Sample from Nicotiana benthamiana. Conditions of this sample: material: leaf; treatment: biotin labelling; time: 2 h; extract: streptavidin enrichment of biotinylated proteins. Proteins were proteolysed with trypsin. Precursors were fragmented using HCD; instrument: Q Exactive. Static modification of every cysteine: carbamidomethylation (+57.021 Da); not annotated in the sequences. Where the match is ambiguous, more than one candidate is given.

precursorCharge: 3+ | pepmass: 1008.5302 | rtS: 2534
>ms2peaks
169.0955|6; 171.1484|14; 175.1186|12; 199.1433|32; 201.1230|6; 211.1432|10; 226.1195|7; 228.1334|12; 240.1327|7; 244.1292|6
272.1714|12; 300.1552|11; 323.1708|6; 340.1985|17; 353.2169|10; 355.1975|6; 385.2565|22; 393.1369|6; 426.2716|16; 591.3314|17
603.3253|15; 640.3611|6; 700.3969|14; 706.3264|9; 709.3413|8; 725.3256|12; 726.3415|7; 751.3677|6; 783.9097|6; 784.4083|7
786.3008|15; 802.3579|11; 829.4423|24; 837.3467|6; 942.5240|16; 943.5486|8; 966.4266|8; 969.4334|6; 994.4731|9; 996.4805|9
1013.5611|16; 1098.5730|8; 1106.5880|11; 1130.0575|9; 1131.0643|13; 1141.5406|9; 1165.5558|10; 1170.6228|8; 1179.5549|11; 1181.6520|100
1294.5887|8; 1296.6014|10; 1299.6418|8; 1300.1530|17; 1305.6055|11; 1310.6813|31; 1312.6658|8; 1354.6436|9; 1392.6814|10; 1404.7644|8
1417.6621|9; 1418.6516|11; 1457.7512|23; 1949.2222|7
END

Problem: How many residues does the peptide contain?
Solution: Length: 27 residues.

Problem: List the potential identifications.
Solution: VVLNPNKPPM(ox)QANFFEPAAIESIDIPR
Confidence: almost certain, 99%

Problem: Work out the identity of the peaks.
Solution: 1181.65 is y11; 199.14 is b2; 1310.68 is y12; 829.44 is y7; 1457.75 is y13; 385.26 is y3; 1300.15 is y23²⁺ iso1; 591.33 is y11²⁺; 340.20 is internal PNK; 942.52 is y8; 1013.56 is y9; 426.27 is b4; 171.15 is a2; 700.40 is y6; 272.17 is y2; 228.13 is internal LN; 175.12 is y1; 1106.59 is b10; 353.22 is internal PAAI; 211.14 is internal IP; 1130.06 is y20²⁺; 1299.64 is y23²⁺; 784.41 is b14²⁺ iso1; 240.13 is internal PAA; 201.12 is internal SI; 783.91 is b14²⁺; 169.10 is internal PA

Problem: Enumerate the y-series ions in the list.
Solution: y1, y2, y3, y6, y7, y8, y9, y11, y12, y13, y20 and y23.

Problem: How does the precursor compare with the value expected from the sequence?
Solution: That is an error of +3.4 ppm, since the calculated m/z is 1008.5268.

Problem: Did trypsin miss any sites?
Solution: No, none.

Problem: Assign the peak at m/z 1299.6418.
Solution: At m/z 1299.6418 the ion is y23²⁺, which denotes the last 23 residues (PNKPPMQANFFEPAAIESIDIPR), charge 2+.